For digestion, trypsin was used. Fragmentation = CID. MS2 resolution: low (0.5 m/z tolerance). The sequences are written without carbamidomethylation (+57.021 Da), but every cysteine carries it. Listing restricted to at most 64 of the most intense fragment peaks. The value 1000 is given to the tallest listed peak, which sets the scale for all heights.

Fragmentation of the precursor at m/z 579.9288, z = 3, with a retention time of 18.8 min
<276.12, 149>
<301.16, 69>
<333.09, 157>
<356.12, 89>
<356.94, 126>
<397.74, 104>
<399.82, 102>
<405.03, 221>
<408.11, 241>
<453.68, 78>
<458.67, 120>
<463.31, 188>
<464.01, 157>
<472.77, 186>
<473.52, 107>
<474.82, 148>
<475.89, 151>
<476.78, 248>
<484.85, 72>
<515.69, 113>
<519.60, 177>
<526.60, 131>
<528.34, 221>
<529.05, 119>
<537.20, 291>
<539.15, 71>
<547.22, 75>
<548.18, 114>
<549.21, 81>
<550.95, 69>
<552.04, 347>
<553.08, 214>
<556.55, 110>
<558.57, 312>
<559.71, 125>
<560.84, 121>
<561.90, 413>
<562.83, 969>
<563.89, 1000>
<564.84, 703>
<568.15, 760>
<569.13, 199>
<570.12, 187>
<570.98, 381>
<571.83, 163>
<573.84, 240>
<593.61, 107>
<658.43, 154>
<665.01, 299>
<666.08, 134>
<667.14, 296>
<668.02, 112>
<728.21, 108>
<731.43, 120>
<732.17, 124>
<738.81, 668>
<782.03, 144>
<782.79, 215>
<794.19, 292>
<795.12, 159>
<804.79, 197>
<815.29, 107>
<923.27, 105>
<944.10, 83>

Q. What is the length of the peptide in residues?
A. A total of 15 residues.

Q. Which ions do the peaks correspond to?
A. {"y2": 276.12, "y3": 405.03, "y4": 552.04, "y5": 665.01, "y6": 794.19, "y7": 923.27, "y9^2": 562.83, "b7": 728.21, "b8": 815.29, "b8^2": 408.11, "b9^2": 472.77, "b10^2": 537.20, "b11^2": 593.61, "b12^2": 667.14, "y5+i": 666.08, "y6+i": 795.12}

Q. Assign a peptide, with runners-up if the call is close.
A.
#1 KGQEGNNSEELM[+15.9949]ETR | 0.99

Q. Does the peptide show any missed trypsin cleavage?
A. 1 in total, after K1.